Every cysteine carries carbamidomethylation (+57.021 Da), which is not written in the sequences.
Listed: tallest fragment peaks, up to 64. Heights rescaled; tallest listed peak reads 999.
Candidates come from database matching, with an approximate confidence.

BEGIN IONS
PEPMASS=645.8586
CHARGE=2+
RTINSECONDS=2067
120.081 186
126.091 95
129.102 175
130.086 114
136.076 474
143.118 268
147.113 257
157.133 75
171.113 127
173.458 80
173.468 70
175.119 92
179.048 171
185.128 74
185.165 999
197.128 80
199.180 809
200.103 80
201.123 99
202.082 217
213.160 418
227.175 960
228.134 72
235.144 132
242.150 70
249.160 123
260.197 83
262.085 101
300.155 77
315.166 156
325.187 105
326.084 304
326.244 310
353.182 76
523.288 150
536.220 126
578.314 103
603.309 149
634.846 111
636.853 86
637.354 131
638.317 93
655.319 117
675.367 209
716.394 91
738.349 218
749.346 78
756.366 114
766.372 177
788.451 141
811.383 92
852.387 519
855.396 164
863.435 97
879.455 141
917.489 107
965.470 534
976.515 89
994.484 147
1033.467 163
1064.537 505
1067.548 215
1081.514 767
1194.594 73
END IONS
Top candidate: ILVINCGSSSLK, probability 40%; alternatively ILVLNCGSSSLK, probability 40%; alternatively ILVLNCGSSSIK, probability 15%
Measured neutral mass: 1289.703 Da
Assignments, assuming the first: [(147.113, "y1"), (260.197, "y2"), (578.314, "y6"), (738.349, "y7"), (852.387, "y8"), (965.470, "y9"), (1064.537, "y10"), (227.175, "b2"), (326.244, "b3"), (129.102, "y1-H2O"), (130.086, "y1-NH3"), (199.180, "a2"), (636.853, "p-H2O²⁺"), (637.354, "p-H2O²⁺ 13C")]

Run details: Digestion enzyme: trypsin. The instrument in this experiment was Orbitrap Fusion; ions were fragmented by HCD.